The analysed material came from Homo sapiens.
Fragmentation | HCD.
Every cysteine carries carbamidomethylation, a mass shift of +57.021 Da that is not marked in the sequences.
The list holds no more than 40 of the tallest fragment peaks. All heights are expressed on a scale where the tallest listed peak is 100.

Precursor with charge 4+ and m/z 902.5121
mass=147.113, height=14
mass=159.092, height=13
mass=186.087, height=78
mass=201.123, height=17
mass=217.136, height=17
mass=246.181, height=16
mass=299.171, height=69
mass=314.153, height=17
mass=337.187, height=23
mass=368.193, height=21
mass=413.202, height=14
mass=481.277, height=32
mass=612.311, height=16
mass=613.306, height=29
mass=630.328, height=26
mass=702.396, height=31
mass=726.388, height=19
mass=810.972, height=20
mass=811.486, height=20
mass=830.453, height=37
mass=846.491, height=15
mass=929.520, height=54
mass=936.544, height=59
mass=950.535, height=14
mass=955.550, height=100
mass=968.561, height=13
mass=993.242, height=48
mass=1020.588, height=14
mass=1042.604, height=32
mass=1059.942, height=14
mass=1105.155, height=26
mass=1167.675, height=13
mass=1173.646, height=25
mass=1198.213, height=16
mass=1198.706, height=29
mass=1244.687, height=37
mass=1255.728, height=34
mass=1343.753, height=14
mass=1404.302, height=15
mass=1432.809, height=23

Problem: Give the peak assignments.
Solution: 147.11: y1 +K, 246.18: y2 +V, 702.40: y6, 830.45: y7 +Q, 929.52: y8 +V, 1042.60: y9 +L, 1173.65: y10 +M, 1244.69: y11 +A, 1343.75: y12 +V, 1105.16: y20^2, 1198.21: y22^2 +SV, 1255.73: y23^2 +D, 1404.30: y26^2 +PSI, 936.54: y26^3, 1432.81: y27^2 +G, 955.55: y27^3, 993.24: y28^3 +L, 1059.94: y30^3 +SL, 186.09: b2 +AN, 299.17: b3 +L, 630.33: b6 +MSL, 612.31: b6-H2O, 613.31: b6-NH3, 726.39: b7-NH3, 201.12: internal SL, 413.20: internal PSID, 159.09: immonium W, 1198.71: y22^2 M+1

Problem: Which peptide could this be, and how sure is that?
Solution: ANLMSLLGPSIDSVAVLRGIQKVAMLVQGNWVVK
Estimated probability: 0.99

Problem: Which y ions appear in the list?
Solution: y1, y2, y6, y7, y8, y9, y10, y11, y12, y20, y22, y23, y26, y27, y28 and y30.

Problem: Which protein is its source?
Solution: DNA-directed RNA polymerase III subunit RPC5 (POLR3E, Q9NVU0), residues 295 to 328.